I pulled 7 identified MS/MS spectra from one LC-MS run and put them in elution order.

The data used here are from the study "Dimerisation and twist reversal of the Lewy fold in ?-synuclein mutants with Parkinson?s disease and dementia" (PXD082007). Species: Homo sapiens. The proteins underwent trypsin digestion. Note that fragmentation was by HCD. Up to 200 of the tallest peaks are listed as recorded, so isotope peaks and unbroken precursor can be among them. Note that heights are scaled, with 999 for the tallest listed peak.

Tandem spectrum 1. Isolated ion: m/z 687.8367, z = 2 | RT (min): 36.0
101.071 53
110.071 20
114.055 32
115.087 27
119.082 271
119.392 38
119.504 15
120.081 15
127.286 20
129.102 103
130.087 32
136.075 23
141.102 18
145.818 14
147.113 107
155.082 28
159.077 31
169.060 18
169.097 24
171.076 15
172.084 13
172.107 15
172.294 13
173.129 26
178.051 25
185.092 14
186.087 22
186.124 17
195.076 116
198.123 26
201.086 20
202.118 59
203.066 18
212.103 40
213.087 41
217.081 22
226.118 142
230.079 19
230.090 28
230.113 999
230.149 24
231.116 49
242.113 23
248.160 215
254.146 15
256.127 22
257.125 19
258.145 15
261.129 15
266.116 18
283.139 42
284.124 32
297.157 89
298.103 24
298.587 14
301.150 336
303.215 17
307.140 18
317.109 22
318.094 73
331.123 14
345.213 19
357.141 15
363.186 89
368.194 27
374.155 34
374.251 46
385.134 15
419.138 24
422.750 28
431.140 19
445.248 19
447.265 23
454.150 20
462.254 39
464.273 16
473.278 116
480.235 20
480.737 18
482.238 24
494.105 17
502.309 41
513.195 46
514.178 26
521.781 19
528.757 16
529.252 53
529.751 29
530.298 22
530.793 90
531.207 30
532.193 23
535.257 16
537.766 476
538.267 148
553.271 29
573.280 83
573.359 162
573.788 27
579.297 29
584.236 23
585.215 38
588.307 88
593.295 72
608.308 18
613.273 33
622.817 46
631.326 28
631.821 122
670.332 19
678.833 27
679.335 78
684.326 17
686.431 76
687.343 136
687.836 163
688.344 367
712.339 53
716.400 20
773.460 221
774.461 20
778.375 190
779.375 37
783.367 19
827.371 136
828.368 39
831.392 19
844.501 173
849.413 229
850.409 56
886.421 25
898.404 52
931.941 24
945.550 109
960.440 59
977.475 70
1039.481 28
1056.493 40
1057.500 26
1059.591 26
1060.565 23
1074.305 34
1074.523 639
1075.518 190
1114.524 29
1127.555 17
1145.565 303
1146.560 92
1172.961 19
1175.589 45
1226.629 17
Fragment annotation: y_1 = 147.113; y_2 = 248.160; y_3 = 363.186; y_4 = 462.254; y_5 = 593.295; y_7 = 778.375; y_8 = 849.413; y_9 = 977.475; y_10 = 1074.523; y_10 2+ = 537.766; y_11 = 1145.565; y_11 2+ = 573.280; b_2 = 230.113; b_3 = 301.150; y_1-H2O = 129.102; y_1-NH3 = 130.087; y_2-H2O = 230.149; y_9-NH3 = 960.440; y_9-H2O 2+ = 480.235; y_10-H2O 2+ = 528.757; y_10-NH3 2+ = 529.252; y_11-H2O = 1127.555; b_2-H2O = 212.103; b_2-NH3 = 213.087; b_3-H2O = 283.139; b_3-NH3 = 284.124; a_2 = 202.118; parent-H2O 2+ = 678.833; parent 2+ = 687.836; internal-AP-CO = 141.102; internal-AP = 169.097; internal-GQ = 186.087; internal-PQ-CO = 198.123; internal-DT = 217.081; internal-PQ = 226.118; internal-MV = 231.116; internal-QAG = 257.125; internal-QAP = 297.157; internal-APQA = 368.194; internal-PQAGQ = 482.238; internal-PQAGQM = 613.273; Imm-Q = 101.071; y_9-H2O 2+ isotope = 480.737; y_10-NH3 2+ isotope = 529.751; y_10 2+ isotope = 538.267; y_7 isotope = 779.375; y_8 isotope = 850.409; y_10 isotope = 1075.518; y_11 isotope = 1146.560
Sequence: TQAPQAGQMVDTK
Match confidence: high, 99%
Also possible: n/a
Matched intensity: 56% | Backbone bonds with an ion: 10 of 12 | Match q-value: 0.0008

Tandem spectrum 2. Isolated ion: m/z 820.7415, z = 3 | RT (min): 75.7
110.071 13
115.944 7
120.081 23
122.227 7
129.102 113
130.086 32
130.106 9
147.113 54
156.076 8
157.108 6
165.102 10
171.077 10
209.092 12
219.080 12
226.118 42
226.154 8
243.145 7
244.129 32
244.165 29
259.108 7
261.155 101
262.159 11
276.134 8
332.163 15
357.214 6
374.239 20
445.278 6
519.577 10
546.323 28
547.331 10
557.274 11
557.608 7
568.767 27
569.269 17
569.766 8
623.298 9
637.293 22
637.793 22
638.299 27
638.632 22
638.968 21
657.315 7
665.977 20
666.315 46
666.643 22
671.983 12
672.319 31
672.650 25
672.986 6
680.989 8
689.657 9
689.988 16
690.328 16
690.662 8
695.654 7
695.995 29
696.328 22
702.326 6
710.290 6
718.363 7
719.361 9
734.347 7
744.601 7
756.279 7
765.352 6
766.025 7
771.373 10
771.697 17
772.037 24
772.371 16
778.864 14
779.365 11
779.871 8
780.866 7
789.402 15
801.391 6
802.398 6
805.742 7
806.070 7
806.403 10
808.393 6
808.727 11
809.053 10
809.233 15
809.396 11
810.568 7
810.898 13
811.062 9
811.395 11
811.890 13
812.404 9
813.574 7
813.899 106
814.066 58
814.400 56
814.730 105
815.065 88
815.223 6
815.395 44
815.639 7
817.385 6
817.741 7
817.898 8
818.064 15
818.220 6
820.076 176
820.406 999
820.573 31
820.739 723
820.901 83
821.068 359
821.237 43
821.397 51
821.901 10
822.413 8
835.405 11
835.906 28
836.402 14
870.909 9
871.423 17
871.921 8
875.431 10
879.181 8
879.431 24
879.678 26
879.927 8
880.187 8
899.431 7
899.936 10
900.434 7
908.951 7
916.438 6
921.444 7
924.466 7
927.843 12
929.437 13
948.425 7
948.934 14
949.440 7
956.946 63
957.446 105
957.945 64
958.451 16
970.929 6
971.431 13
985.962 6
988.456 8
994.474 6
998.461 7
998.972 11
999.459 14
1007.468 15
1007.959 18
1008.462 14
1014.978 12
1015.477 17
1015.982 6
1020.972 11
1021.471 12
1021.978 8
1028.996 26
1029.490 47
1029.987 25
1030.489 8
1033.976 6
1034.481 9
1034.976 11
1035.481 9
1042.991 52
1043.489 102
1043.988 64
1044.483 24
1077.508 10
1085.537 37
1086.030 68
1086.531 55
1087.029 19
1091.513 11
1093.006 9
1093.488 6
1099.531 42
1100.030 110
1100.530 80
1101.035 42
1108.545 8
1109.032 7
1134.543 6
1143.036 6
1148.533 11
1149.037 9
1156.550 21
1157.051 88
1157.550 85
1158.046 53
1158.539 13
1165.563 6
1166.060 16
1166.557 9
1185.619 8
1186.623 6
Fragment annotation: y_1 = 147.113; y_2 = 261.155; y_3 = 374.239; y_4 = 445.278; y_5 = 546.323; y_7 = 718.363; y_8 = 789.402; y_11 = 1185.619; b_5 = 710.290; b_9 2+ = 568.767; b_10 2+ = 637.293; b_12 2+ = 778.864; b_13 2+ = 835.405; b_15 2+ = 899.431; b_16 2+ = 956.946; b_17 2+ = 1007.468; b_18 2+ = 1042.991; b_19 2+ = 1099.531; b_20 2+ = 1156.550; y_1-H2O = 129.102; y_1-NH3 = 130.086; y_2-H2O = 243.145; y_2-NH3 = 244.129; y_3-NH3 = 357.214; y_20-NH3 2+ = 1143.036; b_16-NH3 2+ = 948.425; b_17-H2O 2+ = 998.461; b_18-H2O 2+ = 1033.976; b_18-NH3 2+ = 1034.481; parent-H2O 3+ = 814.066; parent 3+ = 820.076; Imm-H = 110.071; y_1-H2O isotope = 130.106; y_2 isotope = 262.159; y_5 isotope = 547.331; b_9 2+ isotope = 569.269; b_10 2+ isotope = 637.793; b_10 2+ 2nd isotope = 638.299; y_7 isotope = 719.361; b_12 2+ isotope = 779.365; b_12 2+ 2nd isotope = 779.871; parent-H2O 3+ isotope = 814.400; parent-H2O 3+ 2nd isotope = 814.730; parent-H2O 3+ 3rd isotope = 815.065; parent 3+ isotope = 820.406; parent 3+ 2nd isotope = 820.739; parent 3+ 3rd isotope = 821.068; b_13 2+ isotope = 835.906; b_13 2+ 2nd isotope = 836.402; b_15 2+ isotope = 899.936; b_15 2+ 2nd isotope = 900.434; b_16-NH3 2+ isotope = 948.934; b_16-NH3 2+ 2nd isotope = 949.440; b_16 2+ isotope = 957.446; b_16 2+ 2nd isotope = 957.945; b_16 2+ 3rd isotope = 958.451; b_18-NH3 2+ isotope = 1034.976; b_18-NH3 2+ 2nd isotope = 1035.481; b_18 2+ isotope = 1043.489; b_18 2+ 2nd isotope = 1043.988; b_18 2+ 3rd isotope = 1044.483; b_19 2+ isotope = 1100.030; b_19 2+ 2nd isotope = 1100.530; b_19 2+ 3rd isotope = 1101.035; b_20 2+ isotope = 1157.051; b_20 2+ 2nd isotope = 1157.550; b_20 2+ 3rd isotope = 1158.046; y_11 isotope = 1186.623
Sequence: RYTC[Carbamidomethyl]EQAARHPWIAGDTALNK isolated at M+2
Match confidence: high, 99%
Also possible: n/a
Matched intensity: 69% | Backbone bonds with an ion: 12 of 20 | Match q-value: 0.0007

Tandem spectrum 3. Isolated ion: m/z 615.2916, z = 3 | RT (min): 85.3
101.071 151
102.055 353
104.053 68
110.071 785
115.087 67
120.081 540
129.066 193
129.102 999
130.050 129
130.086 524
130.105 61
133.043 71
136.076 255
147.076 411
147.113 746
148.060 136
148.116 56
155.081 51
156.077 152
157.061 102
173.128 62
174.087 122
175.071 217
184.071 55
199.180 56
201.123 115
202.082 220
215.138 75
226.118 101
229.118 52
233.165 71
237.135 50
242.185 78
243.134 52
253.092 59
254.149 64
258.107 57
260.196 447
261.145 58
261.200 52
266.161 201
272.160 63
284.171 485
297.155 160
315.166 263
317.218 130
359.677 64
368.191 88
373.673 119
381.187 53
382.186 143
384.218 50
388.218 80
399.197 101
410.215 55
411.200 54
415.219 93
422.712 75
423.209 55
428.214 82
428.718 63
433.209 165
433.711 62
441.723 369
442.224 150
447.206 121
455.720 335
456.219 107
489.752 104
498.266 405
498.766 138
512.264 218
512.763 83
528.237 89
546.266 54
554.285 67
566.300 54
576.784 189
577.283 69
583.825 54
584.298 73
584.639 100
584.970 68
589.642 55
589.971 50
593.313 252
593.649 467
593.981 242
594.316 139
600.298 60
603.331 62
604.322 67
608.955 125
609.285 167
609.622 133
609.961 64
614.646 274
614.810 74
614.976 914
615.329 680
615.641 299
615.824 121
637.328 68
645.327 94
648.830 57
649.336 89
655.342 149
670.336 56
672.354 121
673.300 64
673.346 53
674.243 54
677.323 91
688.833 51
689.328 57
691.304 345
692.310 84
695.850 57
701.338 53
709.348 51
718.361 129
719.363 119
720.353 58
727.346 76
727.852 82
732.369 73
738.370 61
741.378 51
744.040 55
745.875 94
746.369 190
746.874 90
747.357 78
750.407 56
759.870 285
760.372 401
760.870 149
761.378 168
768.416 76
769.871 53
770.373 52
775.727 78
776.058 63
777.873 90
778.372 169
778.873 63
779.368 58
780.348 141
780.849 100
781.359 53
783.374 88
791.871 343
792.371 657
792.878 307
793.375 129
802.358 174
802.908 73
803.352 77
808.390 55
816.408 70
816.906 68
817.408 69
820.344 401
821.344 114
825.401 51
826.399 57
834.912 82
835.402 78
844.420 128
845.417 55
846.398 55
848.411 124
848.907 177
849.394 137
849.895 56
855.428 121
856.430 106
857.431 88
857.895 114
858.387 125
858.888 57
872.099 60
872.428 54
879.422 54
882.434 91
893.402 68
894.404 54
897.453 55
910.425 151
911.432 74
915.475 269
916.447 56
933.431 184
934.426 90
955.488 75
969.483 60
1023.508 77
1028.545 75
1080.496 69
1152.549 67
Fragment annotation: y_1 = 147.113; y_2 = 284.171; y_3 = 399.197; y_4 = 528.237; y_5 = 691.304; y_6 = 820.344; y_7 = 933.431; y_8 = 1080.496; b_5 = 603.331; b_6 2+ = 382.186; b_7 = 910.425; b_7 2+ = 455.720; b_8 = 1023.508; b_8 2+ = 512.264; b_9 = 1152.549; b_9 2+ = 576.784; b_12 2+ = 780.348; y_1-H2O = 129.102; y_1-NH3 = 130.086; y_2-H2O = 266.161; y_3-H2O = 381.187; y_5-H2O = 673.300; b_2-NH3 = 226.118; b_6-NH3 2+ = 373.673; b_7-NH3 = 893.402; b_7-NH3 2+ = 447.206; a_7 = 882.434; parent-H2O 3+ = 608.955; parent-NH3 3+ = 609.285; Imm-E = 102.055; Imm-H = 110.071; Imm-F = 120.081; Imm-C(cam) = 133.043; Imm-Y = 136.076; y_1-H2O isotope = 130.105; y_1 isotope = 148.116; b_7 2+ isotope = 456.219; b_8 2+ isotope = 512.763; b_9 2+ isotope = 577.283; parent-NH3 3+ isotope = 609.622; parent-NH3 3+ 2nd isotope = 609.961; y_5 isotope = 692.310; b_12 2+ isotope = 780.849; y_6 isotope = 821.344; b_7-NH3 isotope = 894.404; b_7 isotope = 911.432
Sequence: KNRGFC[Carbamidomethyl]FLEYEDHK isolated at M+1
Match confidence: high, 99%
Also possible: n/a
Matched intensity: 33% | Backbone bonds with an ion: 9 of 13 | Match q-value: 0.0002

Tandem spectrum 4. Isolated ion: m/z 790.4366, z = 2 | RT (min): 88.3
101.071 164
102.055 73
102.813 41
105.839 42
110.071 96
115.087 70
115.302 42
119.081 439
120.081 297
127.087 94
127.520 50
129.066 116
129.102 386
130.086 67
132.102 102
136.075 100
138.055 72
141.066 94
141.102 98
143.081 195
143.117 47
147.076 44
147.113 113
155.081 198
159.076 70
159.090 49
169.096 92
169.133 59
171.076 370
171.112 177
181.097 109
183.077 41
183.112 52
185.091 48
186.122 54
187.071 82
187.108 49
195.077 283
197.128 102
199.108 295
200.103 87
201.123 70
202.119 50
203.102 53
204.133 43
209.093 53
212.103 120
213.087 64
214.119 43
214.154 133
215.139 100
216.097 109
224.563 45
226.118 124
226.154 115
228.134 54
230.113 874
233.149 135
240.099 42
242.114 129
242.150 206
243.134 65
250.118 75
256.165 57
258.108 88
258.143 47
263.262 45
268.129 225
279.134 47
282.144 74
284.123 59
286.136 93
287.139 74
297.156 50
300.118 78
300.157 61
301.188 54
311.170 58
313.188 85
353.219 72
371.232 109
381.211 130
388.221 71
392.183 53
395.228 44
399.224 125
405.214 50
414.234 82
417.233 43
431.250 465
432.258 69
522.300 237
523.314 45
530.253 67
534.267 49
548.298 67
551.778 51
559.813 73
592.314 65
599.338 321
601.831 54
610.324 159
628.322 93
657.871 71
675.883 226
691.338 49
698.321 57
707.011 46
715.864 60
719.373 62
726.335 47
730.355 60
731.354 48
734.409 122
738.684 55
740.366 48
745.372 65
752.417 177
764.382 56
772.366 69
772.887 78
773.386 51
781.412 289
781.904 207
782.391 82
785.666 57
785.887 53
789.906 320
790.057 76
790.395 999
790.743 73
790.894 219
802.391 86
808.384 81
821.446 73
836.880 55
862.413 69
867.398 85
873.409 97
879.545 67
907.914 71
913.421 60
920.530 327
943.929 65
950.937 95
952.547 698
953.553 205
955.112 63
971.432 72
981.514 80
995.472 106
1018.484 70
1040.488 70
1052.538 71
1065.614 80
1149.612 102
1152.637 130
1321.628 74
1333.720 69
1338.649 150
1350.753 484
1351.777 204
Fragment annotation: y_1 = 132.102; y_2 = 233.149; y_4 = 431.250; y_6 = 599.338; y_9 = 952.547; y_10 = 1065.614; y_11 = 1152.637; y_13 = 1350.753; y_13 2+ = 675.883; b_2 = 230.113; b_6 = 628.322; b_9 = 981.514; b_11 = 1149.612; y_2-H2O = 215.139; y_13-NH3 = 1333.720; b_2-H2O = 212.103; b_2-NH3 = 213.087; b_6-H2O = 610.324; a_2 = 202.119; internal-PTS-H2O = 268.129; internal-PTT-H2O = 282.144; internal-PTS = 286.136; internal-QPA = 297.156; internal-PTT = 300.157; internal-PTSL = 399.224; internal-PKQPA = 522.300; Imm-Q = 101.071; y_9 isotope = 953.553
Sequence: TQPTSLPKQPAPTTI
Match confidence: high, 99%
Also possible: n/a
Matched intensity: 29% | Backbone bonds with an ion: 8 of 14 | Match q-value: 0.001

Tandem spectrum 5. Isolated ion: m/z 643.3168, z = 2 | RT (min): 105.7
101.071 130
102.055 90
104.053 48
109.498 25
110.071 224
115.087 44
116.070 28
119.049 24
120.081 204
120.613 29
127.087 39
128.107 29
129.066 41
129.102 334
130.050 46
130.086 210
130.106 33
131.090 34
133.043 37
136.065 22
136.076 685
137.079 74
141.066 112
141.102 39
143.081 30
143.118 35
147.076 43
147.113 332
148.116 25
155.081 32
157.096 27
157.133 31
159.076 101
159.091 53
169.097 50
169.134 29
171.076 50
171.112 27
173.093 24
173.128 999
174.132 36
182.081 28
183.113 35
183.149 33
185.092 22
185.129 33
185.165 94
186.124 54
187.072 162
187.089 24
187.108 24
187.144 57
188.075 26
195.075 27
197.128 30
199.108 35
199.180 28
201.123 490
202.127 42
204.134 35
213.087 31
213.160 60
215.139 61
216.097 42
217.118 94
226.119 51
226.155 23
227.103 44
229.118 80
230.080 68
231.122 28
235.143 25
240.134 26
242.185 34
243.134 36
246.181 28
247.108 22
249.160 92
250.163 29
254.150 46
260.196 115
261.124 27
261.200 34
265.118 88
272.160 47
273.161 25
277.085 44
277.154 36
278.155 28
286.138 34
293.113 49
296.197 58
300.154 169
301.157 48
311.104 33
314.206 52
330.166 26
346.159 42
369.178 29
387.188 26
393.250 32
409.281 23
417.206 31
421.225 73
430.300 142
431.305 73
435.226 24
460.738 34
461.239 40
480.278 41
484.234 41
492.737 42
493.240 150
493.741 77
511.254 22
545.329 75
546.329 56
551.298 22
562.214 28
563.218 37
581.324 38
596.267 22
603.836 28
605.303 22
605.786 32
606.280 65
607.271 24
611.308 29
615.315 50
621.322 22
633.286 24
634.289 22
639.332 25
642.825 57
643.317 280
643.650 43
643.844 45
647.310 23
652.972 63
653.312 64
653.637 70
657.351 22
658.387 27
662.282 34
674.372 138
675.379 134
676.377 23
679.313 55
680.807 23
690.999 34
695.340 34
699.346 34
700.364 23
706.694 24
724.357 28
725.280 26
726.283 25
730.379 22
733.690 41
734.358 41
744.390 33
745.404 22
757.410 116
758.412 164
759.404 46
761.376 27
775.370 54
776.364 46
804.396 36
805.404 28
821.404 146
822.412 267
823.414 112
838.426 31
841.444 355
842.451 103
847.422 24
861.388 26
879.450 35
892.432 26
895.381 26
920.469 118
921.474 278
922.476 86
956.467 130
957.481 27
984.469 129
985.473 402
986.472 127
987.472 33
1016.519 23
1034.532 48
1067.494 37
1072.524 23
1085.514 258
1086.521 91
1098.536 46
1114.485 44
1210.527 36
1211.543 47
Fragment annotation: y_1 = 147.113; y_2 = 246.181; y_3 = 393.250; y_4 = 480.278; y_5 = 581.324; y_6 = 744.390; y_7 = 841.444; y_7 2+ = 421.225; y_8 = 956.467; y_9 = 1085.514; b_2 = 201.123; b_3 = 330.166; y_1-H2O = 129.102; y_1-NH3 = 130.086; y_9-H2O = 1067.494; b_2-H2O = 183.113; a_2 = 173.128; parent 2+ = 643.317; internal-PYTSF = 596.267; internal-PYTSFV = 695.340; Imm-E = 102.055; Imm-F = 120.081; Imm-Y = 136.076; y_1-H2O isotope = 130.106; y_1-NH3 isotope = 131.090; Imm-Y isotope = 137.079; y_1 isotope = 148.116; a_2 isotope = 174.132; b_2 isotope = 202.127; y_7 isotope = 842.451; y_9 isotope = 1086.521
Sequence: TVEDPYTSFVK
Match confidence: high, 99%
Also possible: n/a
Matched intensity: 36% | Backbone bonds with an ion: 9 of 10 | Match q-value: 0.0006

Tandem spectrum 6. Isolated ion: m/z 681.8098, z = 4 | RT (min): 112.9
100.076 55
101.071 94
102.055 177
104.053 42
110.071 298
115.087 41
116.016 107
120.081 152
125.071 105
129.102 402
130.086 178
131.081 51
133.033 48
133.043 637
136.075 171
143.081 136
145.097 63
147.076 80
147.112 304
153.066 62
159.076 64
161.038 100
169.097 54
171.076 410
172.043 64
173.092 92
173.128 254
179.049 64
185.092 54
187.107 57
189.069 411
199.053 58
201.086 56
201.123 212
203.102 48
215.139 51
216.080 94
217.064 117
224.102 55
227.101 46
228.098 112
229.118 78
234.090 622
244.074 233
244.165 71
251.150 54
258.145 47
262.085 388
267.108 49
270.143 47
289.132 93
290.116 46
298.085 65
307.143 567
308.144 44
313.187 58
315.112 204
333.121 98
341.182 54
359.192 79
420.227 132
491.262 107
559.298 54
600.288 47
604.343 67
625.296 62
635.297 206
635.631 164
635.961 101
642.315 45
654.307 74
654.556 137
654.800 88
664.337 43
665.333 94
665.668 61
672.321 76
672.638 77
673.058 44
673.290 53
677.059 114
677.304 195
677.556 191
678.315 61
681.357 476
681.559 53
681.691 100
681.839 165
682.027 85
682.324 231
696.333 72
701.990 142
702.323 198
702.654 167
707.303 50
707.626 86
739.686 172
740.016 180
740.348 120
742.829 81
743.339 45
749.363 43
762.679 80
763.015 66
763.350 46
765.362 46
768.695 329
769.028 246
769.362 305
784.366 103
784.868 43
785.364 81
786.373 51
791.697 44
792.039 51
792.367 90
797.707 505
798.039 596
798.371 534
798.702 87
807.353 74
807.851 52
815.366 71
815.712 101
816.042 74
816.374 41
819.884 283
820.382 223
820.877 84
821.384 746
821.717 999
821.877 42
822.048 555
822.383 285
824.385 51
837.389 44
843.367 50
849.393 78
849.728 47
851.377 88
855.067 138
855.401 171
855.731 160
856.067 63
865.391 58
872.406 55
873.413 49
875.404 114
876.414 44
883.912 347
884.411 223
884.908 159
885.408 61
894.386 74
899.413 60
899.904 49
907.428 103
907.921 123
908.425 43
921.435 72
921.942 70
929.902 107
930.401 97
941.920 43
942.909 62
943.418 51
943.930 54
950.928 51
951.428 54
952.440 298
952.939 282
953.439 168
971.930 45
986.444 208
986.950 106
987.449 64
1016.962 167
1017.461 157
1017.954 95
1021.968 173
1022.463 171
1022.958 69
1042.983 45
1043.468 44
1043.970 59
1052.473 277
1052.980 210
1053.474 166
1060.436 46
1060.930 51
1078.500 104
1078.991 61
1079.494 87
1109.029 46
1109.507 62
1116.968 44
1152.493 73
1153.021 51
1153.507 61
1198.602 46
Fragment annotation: y_1 = 147.112; y_2 = 307.143; y_3 = 420.227; y_4 = 491.262; y_5 = 604.343; y_12 2+ = 784.366; y_13 2+ = 819.884; y_14 2+ = 883.912; y_15 2+ = 952.440; y_15 3+ = 635.297; y_16 2+ = 1016.962; y_16 3+ = 678.315; y_17 2+ = 1052.473; y_17 3+ = 701.990; y_18 2+ = 1109.029; y_18 3+ = 739.686; y_19 3+ = 768.695; y_20 3+ = 797.707; y_21 3+ = 821.384; y_22 3+ = 855.067; b_2 = 262.085; b_3 = 333.121; b_18 2+ = 1060.436; b_18 3+ = 707.303; b_20 2+ = 1152.493; y_1-H2O = 129.102; y_1-NH3 = 130.086; y_2-H2O = 289.132; y_2-NH3 = 290.116; y_7-H2O = 875.404; y_17-H2O 2+ = 1043.468; b_2-H2O = 244.074; b_3-H2O = 315.112; b_7-H2O = 673.290; a_1 = 133.043; a_2 = 234.090; parent-H2O 4+ = 677.059; parent-NH3 4+ = 677.304; parent 4+ = 681.559; internal-AS-CO = 131.081; internal-TA-CO = 145.097; internal-AS = 159.076; internal-TA = 173.092; internal-SL-CO = 173.128; internal-AE = 201.086; internal-SL = 201.123; internal-EH = 267.108; internal-ASSL = 359.192; Imm-Q = 101.071; Imm-E = 102.055; Imm-M = 104.053; Imm-H = 110.071; y_2 isotope = 308.144; y_15 3+ isotope = 635.631; y_15 3+ 2nd isotope = 635.961; parent-NH3 4+ isotope = 677.556; y_17 3+ isotope = 702.323; y_17 3+ 2nd isotope = 702.654; y_18 3+ isotope = 740.016; y_18 3+ 2nd isotope = 740.348; y_19 3+ isotope = 769.028; y_19 3+ 2nd isotope = 769.362; y_12 2+ isotope = 784.868; y_20 3+ isotope = 798.039; y_20 3+ 2nd isotope = 798.371; y_20 3+ 3rd isotope = 798.702; y_13 2+ isotope = 820.382; y_13 2+ 2nd isotope = 820.877; y_21 3+ isotope = 821.717; y_21 3+ 2nd isotope = 822.048; y_21 3+ 3rd isotope = 822.383; y_22 3+ isotope = 855.401; y_22 3+ 2nd isotope = 855.731; y_22 3+ 3rd isotope = 856.067; y_7-H2O isotope = 876.414; y_14 2+ isotope = 884.411; y_14 2+ 2nd isotope = 884.908; y_14 2+ 3rd isotope = 885.408; y_15 2+ isotope = 952.939; y_15 2+ 2nd isotope = 953.439; y_16 2+ isotope = 1017.461; y_17-H2O 2+ isotope = 1043.970; y_17 2+ isotope = 1052.980; y_17 2+ 2nd isotope = 1053.474; b_18 2+ isotope = 1060.930
Sequence: C[Carbamidomethyl]TASSLAEHQANLRMC[Carbamidomethyl]C[Carbamidomethyl]ELALC[Carbamidomethyl]K isolated at M+1
Match confidence: high, 99%
Also possible: n/a
Matched intensity: 64% | Backbone bonds with an ion: 16 of 22 | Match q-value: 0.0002

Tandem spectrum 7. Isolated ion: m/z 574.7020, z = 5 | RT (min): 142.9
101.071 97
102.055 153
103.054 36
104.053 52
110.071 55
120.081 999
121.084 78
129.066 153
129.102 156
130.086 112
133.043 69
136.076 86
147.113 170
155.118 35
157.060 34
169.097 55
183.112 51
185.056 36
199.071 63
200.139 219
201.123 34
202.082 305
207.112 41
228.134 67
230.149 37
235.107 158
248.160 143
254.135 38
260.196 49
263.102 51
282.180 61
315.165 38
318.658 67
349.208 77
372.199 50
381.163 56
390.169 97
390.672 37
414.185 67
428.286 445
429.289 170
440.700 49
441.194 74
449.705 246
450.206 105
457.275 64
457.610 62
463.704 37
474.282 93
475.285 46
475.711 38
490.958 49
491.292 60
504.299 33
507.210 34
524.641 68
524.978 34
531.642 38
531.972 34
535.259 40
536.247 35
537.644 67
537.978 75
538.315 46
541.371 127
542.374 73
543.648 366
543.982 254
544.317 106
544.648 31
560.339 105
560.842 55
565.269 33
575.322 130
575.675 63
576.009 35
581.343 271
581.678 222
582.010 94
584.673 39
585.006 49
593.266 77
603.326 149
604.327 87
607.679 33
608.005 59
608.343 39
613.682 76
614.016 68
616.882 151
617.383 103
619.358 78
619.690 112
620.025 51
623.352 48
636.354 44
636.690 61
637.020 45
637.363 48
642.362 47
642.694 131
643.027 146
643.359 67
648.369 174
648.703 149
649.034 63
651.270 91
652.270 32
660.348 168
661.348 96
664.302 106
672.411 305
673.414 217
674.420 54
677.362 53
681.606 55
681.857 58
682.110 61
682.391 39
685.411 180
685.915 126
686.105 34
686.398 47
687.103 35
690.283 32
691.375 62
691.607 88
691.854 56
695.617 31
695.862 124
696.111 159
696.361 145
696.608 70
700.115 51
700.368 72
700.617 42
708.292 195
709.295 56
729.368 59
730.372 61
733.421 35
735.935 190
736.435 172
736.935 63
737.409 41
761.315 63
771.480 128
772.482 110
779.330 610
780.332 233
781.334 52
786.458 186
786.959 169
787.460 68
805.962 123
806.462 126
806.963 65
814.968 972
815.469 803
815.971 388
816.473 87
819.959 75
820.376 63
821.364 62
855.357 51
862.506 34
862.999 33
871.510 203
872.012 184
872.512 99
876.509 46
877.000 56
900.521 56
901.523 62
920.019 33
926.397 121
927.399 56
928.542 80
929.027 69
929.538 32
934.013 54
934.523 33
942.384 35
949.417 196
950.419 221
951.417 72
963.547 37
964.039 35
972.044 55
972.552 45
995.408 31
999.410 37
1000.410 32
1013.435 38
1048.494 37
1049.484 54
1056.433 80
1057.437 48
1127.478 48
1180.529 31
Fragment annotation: y_1 = 147.113; y_2 = 248.160; y_3 = 349.208; y_6 = 636.354; y_7 = 737.409; y_10 2+ = 560.339; y_11 2+ = 616.882; y_12 2+ = 685.411; y_12 3+ = 457.275; y_13 2+ = 735.935; y_13 3+ = 490.958; y_14 2+ = 786.458; y_14 3+ = 524.641; y_15 2+ = 814.968; y_15 3+ = 543.648; y_16 2+ = 871.510; y_16 3+ = 581.343; y_17 3+ = 619.358; y_18 2+ = 972.044; y_18 3+ = 648.369; b_2 = 129.066; b_4 = 372.199; b_5 = 535.259; b_6 = 664.302; b_7 = 779.330; b_7 2+ = 390.169; b_8 = 926.397; b_8 2+ = 463.704; b_9 = 1013.435; b_10 = 1127.478; y_1-H2O = 129.102; y_1-NH3 = 130.086; y_2-H2O = 230.149; y_15-H2O 2+ = 805.962; y_16-H2O 2+ = 862.506; y_17-NH3 2+ = 920.019; b_7-H2O = 761.315; b_7-H2O 2+ = 381.163; a_2 = 101.071; internal-SL-H2O = 183.112; internal-NL-CO = 200.139; internal-SL = 201.123; internal-SN = 202.082; internal-FS-CO = 207.112; internal-NL = 228.134; internal-FS = 235.107; internal-DF = 263.102; internal-SNL = 315.165; internal-SRYE = 536.247; Imm-E = 102.055; Imm-H = 110.071; Imm-F = 120.081; Imm-Y = 136.076; Imm-F isotope = 121.084; b_7 2+ isotope = 390.672; y_12 3+ isotope = 457.610; y_13 3+ isotope = 491.292; y_14 3+ isotope = 524.978; y_15 3+ isotope = 543.982; y_15 3+ 2nd isotope = 544.317; y_15 3+ 3rd isotope = 544.648; y_10 2+ isotope = 560.842; y_16 3+ isotope = 581.678; y_16 3+ 2nd isotope = 582.010; y_11 2+ isotope = 617.383; y_17 3+ isotope = 619.690; y_17 3+ 2nd isotope = 620.025; y_18 3+ isotope = 648.703; y_18 3+ 2nd isotope = 649.034; y_12 2+ isotope = 685.915; y_13 2+ isotope = 736.435; y_13 2+ 2nd isotope = 736.935; b_7 isotope = 780.332; b_7 2nd isotope = 781.334; y_14 2+ isotope = 786.959; y_14 2+ 2nd isotope = 787.460; y_15-H2O 2+ isotope = 806.462; y_15-H2O 2+ 2nd isotope = 806.963; y_15 2+ isotope = 815.469; y_15 2+ 2nd isotope = 815.971; y_15 2+ 3rd isotope = 816.473; y_16 2+ isotope = 872.012; y_16 2+ 2nd isotope = 872.512; b_8 isotope = 927.399; y_18 2+ isotope = 972.552
Sequence: AGSRYEDFSNLGTTHLLRLTSSLTTK isolated at M+1
Match confidence: high, 99%
Also possible: n/a
Matched intensity: 58% | Backbone bonds with an ion: 19 of 25 | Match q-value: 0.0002